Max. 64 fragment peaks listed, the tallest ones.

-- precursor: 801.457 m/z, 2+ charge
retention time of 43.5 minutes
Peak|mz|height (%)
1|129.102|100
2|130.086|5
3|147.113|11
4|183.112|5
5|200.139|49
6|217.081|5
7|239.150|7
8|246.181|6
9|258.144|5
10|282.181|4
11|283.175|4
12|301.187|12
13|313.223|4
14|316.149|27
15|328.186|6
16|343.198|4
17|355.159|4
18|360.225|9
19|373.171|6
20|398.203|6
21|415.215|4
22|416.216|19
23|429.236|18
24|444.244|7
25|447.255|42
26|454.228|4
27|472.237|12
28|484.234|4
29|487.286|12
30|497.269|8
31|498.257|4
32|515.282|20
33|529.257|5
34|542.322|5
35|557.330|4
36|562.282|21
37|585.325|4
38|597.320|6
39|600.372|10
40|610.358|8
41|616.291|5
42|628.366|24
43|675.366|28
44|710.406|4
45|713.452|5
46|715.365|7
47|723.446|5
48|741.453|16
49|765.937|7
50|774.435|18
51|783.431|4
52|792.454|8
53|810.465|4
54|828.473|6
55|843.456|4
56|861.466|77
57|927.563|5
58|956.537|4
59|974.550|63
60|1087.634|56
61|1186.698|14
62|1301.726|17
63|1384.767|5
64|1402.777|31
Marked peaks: 147.113 (y1), 246.181 (y2), 360.225 (y3), 447.255 (y4), 562.282 (y5), 675.366 (y6), 774.435 (y7), 861.466 (y8), 974.550 (y9), 1087.634 (y10), 1186.698 (y11), 1301.726 (y12), 1402.777 (y13), 765.937 (y14^2+), 200.139 (b2), 301.187 (b3), 416.216 (b4), 515.282 (b5), 628.366 (b6), 741.453 (b7), 828.473 (b8), 129.102 (y1-H2O), 130.086 (y1-NH3), 343.198 (y3-NH3), 843.456 (y8-H2O), 956.537 (y9-H2O), 1384.767 (y13-H2O), 183.112 (b2-NH3), 283.175 (b3-H2O), 398.203 (b4-H2O), 497.269 (b5-H2O), 498.257 (b5-NH3), 610.358 (b6-H2O), 810.465 (b8-H2O), 487.286 (a5), 600.372 (a6), 713.452 (a7), 792.454 (precursor-H2O^2+), 217.081 (internal-TD), 316.149 (internal-TDV), 328.186 (internal-DVL), 415.215 (internal-SVLD), 429.236 (internal-TDVL), 444.244 (internal-KTDV)
Top hit: AKTDVLISVLDSNVK (prob. 0.99)
Modifications: none
Molecular formula: C70H124N18O24
Monoisotopic mass: 1600.9036 Da
Bond coverage: 14 of 14
Observed mass: 1600.899 Da

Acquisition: Sample details: run type: standard. Which fragmentation method? HCD. No biological sample was used; the peptides were synthesised.